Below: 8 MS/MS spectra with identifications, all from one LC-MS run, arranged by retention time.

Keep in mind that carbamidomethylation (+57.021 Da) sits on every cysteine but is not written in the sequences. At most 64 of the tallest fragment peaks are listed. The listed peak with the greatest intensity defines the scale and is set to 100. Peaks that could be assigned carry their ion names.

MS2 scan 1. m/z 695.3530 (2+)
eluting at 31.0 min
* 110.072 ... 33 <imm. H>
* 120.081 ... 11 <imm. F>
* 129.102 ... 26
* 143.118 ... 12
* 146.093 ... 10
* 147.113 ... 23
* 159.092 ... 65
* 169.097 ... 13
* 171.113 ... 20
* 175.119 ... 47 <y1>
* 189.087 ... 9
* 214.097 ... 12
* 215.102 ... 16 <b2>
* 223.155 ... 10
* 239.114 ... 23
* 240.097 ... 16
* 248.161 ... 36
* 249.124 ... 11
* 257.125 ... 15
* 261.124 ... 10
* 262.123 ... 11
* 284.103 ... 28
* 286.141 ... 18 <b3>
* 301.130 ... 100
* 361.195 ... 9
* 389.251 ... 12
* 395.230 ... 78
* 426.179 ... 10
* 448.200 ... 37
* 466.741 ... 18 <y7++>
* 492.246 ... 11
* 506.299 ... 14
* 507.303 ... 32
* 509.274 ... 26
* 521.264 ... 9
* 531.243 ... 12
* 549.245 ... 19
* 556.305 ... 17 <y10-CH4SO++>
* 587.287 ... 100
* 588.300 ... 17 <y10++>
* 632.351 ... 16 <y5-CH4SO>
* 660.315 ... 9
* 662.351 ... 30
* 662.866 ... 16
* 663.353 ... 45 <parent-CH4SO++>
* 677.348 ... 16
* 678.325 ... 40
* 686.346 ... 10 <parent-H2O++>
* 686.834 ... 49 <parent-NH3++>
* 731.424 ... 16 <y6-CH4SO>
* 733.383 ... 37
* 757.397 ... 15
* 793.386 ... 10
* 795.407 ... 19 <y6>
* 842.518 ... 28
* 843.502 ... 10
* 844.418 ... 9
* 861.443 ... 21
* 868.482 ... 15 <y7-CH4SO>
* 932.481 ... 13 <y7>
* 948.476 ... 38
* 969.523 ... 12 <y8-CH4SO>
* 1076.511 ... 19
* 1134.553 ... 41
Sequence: VDAATHVM(ox)QVFR
Match confidence: probable
Monoisotopic mass: 1388.6871 Da; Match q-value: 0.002; Protein: Lipoprotein (FRAAL4507, Q0RH84); Position in protein: 205-216
Probable co-eluting peptide: QQWSQASADITR (2+, m/z 695.84): 257.125 b2, 389.251 y3, 662.351 y6, 733.383 y7, 861.443 y8, 948.476 y9, 1134.553 y10

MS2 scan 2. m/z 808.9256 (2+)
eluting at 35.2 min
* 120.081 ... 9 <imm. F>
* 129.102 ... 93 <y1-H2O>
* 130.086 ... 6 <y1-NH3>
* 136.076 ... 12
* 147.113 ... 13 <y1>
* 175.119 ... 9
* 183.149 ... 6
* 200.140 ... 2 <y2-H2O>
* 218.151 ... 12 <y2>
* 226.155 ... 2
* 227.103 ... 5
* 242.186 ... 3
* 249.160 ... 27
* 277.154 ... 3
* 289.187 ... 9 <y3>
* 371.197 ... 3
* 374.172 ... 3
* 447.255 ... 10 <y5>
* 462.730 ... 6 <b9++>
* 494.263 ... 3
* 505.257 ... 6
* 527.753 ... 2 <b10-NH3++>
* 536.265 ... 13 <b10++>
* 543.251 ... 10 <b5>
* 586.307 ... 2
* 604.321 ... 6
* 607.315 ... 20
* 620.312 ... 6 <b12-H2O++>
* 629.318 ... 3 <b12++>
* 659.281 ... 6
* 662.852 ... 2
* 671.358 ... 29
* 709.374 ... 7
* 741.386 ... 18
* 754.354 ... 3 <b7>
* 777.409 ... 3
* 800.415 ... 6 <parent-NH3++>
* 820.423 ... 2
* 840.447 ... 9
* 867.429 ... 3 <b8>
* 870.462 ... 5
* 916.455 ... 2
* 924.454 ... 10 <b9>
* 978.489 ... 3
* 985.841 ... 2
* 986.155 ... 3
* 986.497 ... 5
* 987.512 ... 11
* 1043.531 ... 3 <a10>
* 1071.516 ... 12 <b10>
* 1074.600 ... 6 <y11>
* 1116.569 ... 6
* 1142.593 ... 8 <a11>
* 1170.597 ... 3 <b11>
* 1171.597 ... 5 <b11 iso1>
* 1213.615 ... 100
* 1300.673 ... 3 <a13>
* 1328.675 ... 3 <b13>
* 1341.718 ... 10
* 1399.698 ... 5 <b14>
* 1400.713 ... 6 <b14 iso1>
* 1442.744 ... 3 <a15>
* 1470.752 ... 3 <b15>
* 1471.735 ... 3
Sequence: AERGEPNLGFVSAAAK
Match confidence: confident
Monoisotopic mass: 1615.8318 Da; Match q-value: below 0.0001; Protein: Probable acyl-CoA dehydrogenase fadE25 (FRAAL1982, Q0RPA1); Position in protein: 312-327

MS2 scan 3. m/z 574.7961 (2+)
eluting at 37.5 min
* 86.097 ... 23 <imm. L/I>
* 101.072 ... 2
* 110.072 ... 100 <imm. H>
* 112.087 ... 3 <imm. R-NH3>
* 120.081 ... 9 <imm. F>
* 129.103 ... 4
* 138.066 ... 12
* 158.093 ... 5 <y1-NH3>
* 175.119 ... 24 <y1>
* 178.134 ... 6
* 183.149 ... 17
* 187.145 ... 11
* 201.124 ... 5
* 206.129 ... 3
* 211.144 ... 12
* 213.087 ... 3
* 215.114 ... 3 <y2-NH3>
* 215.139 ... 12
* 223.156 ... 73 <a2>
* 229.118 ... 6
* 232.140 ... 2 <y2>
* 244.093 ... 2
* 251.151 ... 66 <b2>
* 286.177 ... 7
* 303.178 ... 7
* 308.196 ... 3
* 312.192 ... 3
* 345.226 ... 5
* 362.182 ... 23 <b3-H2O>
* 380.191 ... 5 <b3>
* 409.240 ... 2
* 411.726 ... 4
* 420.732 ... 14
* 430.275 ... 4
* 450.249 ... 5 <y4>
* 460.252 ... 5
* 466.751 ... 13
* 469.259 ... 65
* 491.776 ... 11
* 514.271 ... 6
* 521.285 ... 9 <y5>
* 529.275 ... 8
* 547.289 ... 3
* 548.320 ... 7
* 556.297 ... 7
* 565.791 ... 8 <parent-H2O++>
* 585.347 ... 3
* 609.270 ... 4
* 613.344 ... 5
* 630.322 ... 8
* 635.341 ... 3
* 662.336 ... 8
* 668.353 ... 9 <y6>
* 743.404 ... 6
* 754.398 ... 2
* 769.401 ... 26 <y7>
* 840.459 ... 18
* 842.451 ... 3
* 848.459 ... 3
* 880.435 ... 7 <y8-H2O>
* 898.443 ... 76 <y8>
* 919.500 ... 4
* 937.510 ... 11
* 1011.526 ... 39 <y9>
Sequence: HLETFAAFGR
Match confidence: confident
Monoisotopic mass: 1147.5774 Da; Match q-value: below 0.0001; Protein: Uncharacterized protein (FRAAL4662, Q0RGT2); Position in protein: 88-97
Probable co-eluting peptide: PLPPLTPEQR (2+, m/z 574.33): 211.144 b2, 303.178 y2, 308.196 b3, 529.275 y4, 630.322 y5, 743.404 y6, 840.459 y7, 937.510 y8

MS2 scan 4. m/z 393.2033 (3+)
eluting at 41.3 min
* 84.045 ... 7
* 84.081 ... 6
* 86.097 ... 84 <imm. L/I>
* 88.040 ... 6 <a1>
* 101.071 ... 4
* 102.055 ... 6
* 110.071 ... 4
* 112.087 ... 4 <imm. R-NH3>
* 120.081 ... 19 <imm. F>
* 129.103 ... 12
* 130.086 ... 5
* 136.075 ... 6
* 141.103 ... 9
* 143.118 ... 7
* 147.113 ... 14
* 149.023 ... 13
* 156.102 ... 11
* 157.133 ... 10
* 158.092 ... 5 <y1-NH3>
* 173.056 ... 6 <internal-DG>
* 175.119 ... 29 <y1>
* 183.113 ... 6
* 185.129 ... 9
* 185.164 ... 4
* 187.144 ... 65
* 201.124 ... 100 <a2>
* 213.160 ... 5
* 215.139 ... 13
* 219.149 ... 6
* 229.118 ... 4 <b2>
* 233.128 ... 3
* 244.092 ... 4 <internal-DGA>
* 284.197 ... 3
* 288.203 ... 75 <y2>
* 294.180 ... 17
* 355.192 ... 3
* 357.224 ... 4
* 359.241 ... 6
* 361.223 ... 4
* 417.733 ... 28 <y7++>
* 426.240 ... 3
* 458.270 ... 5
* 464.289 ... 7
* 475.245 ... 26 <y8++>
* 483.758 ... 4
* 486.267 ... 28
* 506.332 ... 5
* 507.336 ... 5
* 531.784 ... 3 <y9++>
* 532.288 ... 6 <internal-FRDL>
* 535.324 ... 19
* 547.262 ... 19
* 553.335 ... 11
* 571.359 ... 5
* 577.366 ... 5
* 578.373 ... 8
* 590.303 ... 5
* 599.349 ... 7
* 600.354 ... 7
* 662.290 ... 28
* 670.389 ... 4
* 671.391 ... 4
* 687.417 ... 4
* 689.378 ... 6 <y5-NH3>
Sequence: DIDGAFRDLR
Match confidence: confident
Monoisotopic mass: 1176.5887 Da; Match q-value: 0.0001; Protein: 3-(3-hydroxy-phenyl)propionate hydroxylase, FAD/NAD(P)-binding (FRAAL3395, Q0RKB9); Position in protein: 502-511
Probable co-eluting peptide: RVTEIAIVFK (3+, m/z 392.58): 147.113 y1, 294.180 y2, 357.224 b3, 486.267 b4, 506.332 y4, 577.366 y5, 599.349 b5, 670.389 b6

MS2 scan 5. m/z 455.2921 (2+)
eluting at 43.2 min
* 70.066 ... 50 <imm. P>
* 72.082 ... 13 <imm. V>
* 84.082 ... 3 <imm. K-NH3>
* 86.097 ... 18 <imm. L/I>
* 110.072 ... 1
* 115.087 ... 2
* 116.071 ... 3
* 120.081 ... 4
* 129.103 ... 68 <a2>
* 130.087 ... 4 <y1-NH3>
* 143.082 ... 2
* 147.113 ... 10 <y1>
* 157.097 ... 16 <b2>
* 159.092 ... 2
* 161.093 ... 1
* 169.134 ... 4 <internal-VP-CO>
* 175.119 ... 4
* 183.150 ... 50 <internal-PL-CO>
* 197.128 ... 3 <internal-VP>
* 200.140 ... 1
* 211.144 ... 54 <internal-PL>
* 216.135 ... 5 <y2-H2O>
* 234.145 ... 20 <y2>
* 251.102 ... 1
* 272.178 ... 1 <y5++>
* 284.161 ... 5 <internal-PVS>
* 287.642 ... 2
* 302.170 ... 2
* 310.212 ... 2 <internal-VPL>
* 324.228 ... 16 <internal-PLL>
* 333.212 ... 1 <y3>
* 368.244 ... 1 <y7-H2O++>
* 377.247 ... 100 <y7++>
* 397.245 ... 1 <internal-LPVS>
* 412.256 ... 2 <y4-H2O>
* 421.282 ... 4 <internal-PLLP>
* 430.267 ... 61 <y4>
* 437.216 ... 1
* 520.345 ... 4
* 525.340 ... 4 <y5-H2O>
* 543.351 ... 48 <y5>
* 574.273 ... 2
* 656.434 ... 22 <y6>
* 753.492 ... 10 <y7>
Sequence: GVPLLPVSK
Match confidence: confident
Monoisotopic mass: 908.5695 Da; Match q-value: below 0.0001; Protein: Nucleotide-binding protein (FRAAL6506, Q0RBQ5); Position in protein: 387-395

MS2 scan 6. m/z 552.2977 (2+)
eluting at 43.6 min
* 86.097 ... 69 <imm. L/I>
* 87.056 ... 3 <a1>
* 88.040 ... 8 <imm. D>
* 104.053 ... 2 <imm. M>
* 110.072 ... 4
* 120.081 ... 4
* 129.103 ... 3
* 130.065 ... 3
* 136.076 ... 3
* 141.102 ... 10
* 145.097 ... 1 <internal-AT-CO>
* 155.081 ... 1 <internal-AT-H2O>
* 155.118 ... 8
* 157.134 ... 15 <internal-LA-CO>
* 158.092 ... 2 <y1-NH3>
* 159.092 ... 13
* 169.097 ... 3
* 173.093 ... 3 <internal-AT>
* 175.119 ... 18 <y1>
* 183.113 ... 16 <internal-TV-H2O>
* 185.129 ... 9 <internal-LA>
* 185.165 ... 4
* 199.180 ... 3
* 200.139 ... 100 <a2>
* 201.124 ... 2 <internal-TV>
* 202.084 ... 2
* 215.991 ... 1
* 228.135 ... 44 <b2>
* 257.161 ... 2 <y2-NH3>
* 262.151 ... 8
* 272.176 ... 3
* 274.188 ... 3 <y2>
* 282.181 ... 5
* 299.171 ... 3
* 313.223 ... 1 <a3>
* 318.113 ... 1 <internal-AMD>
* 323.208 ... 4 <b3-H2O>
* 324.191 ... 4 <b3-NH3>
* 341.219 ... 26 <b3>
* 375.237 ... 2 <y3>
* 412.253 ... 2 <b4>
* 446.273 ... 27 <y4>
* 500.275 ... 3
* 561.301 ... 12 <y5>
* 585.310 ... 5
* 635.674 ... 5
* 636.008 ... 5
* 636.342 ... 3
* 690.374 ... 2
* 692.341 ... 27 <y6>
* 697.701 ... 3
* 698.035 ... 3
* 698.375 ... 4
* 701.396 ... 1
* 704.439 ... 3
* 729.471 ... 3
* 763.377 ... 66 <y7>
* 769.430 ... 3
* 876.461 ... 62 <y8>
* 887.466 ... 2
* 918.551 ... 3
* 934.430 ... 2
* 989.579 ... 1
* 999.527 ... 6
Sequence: NLLAMDATVR
Match confidence: confident
Monoisotopic mass: 1102.5805 Da; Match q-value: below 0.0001; Protein: Tellurium resistance protein (FRAAL4477, Q0RHB2); Position in protein: 354-363

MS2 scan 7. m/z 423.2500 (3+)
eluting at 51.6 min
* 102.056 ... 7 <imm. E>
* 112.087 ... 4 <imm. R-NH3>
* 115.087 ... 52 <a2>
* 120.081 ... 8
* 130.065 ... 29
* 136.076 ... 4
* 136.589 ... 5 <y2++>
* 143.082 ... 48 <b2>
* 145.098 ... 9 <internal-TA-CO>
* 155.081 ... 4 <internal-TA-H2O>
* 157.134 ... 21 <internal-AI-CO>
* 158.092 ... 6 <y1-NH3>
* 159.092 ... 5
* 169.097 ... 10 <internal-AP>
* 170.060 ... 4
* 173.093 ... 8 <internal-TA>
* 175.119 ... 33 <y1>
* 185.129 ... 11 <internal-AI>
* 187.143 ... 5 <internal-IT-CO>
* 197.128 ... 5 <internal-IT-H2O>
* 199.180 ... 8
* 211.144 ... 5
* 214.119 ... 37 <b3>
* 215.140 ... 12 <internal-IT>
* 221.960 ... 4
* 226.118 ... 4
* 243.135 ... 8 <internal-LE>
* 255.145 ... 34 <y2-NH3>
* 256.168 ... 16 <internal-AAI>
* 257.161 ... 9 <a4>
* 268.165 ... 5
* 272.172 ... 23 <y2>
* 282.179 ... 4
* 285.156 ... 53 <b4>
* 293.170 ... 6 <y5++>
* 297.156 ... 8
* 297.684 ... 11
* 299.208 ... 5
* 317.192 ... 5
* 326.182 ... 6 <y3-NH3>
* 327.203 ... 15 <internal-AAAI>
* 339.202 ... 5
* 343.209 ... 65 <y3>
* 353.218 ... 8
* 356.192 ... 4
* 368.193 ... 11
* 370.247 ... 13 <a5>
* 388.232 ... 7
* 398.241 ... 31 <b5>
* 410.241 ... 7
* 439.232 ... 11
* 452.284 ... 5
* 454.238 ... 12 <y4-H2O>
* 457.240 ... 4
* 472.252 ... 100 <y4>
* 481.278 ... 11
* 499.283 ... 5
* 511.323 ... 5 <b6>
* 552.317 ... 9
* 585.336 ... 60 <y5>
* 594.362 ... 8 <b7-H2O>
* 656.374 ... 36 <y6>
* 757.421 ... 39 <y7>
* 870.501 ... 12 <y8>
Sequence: AAAAIITALEAPR
Match confidence: confident
Monoisotopic mass: 1266.7296 Da; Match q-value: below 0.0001; Protein: Short-chain oxidoreductase (FRAAL4427, Q0RHF9); Position in protein: 217-229

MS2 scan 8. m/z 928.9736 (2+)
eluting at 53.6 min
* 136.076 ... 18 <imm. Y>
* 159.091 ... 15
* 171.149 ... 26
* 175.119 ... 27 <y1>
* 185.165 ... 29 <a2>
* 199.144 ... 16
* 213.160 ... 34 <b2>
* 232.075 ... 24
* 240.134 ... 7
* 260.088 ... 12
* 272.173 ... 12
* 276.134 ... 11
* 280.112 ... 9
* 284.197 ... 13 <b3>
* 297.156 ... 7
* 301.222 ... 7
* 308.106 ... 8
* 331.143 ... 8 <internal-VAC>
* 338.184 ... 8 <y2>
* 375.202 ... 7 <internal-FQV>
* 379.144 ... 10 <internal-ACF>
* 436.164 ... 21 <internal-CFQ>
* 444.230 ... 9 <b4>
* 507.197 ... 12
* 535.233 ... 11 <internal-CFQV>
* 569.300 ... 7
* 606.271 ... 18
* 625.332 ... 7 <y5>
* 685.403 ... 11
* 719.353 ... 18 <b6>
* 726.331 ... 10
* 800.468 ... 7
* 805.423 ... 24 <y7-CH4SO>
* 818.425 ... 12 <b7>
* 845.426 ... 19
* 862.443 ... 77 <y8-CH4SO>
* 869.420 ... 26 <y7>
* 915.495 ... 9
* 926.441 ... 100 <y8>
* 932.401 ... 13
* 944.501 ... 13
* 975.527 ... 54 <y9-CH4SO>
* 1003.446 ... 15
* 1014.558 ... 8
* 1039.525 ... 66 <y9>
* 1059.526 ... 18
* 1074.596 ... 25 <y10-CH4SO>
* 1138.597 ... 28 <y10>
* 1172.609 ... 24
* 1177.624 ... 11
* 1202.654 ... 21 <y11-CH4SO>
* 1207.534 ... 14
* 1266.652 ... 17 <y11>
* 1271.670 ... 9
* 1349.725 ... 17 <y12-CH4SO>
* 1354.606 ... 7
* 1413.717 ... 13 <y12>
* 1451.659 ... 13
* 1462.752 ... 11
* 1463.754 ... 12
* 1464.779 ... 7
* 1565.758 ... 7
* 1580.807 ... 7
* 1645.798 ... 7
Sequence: LVACFQVIGPM(ox)SSIYR
Match confidence: confident
Monoisotopic mass: 1855.9325 Da; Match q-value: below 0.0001; Protein: Divalent cation tolerance protein (FRAAL2149, Q0RNT8); Position in protein: 32-47
Probable co-eluting peptide: SGDFPFGFASSGGGGEEPR (2+, m/z 929.41): 260.088 b3, 272.173 y2, 1003.446 y11, 1207.534 y13, 1354.606 y14, 1451.659 y15

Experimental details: Species of origin: Frankia alni ACN14a. The sample: strain: ACN14a. Proteolysis: trypsin. Instrument | Q Exactive.